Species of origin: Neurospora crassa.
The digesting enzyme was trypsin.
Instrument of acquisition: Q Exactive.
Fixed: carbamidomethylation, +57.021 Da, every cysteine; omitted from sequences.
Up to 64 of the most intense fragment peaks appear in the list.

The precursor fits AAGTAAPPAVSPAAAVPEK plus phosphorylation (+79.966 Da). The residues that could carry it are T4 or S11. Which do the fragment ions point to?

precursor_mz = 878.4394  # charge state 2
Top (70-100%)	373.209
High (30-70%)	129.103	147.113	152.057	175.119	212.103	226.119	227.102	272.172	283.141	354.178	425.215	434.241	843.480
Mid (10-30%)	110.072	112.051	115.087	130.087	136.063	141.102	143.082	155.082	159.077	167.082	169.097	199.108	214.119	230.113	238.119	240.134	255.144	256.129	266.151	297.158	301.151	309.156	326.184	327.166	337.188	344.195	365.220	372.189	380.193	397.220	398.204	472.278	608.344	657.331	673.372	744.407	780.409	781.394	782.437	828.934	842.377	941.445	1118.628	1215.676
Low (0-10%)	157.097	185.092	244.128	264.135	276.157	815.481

S11 carries the modification: AAGTAAPPAVS(ph)PAAAVPEK. On the basis of b4 at 301.151, b5 at 372.189 and y13(2+) at 657.331, the site that fits is S11, not T4.

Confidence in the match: almost certain
Identified fragments: 373.209 is y3, 354.178 is b5-H2O, 129.103 is y1-H2O, 425.215 is b6-H2O, 283.141 is b4-H2O, 226.119 is internal TAA-H2O, 212.103 is internal AGT-H2O, 147.113 is y1, 1215.676 is y13-H3PO4, 657.331 is y13(2+), 782.437 is y8, 608.344 is y13-H3PO4(2+), 301.151 is b4, 365.220 is internal PPAV, 372.189 is b5, 214.119 is internal AAA, 143.082 is b2, 240.134 is internal AAP, 130.087 is y1-NH3, 115.087 is a2, 472.278 is y4, 230.113 is internal AGT, 266.151 is internal APP, 1118.628 is y12-H3PO4, 344.195 is a5, 337.188 is internal AAPP, 276.157 is y2, 244.128 is internal TAA